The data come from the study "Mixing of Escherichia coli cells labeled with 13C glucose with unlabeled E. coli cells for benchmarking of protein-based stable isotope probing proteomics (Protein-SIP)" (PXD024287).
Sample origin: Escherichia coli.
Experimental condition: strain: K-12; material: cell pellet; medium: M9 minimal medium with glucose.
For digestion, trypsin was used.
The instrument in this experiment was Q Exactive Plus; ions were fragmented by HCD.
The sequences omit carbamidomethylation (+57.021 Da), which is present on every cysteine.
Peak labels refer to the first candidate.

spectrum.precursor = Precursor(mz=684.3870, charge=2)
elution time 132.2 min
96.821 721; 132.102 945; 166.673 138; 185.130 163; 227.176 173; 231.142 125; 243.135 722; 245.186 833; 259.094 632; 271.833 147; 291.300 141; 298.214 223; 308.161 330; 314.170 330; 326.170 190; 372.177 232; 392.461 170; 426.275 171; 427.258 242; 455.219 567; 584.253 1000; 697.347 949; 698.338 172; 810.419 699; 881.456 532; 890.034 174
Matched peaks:
- 132.102: y1
- 185.130: int LA
- 227.176: y2-H2O
- 243.135: int IE
- 245.186: y2
- 259.094: int EE
- 298.214: int LLA
- 308.161: b3-H2O
- 314.170: int ALE
- 326.170: b3
- 372.177: int IEE
- 427.258: int ELLA
- 455.219: b4
- 584.253: b5
- 697.347: b6
- 810.419: b7
- 881.456: b8
Top candidate: [Gln->pyro-Glu]-QTIEELLALELL [0.99]
Chemical formula: C63H106N12O21
Theoretical neutral mass: 1366.7595 Da
Organism: Escherichia coli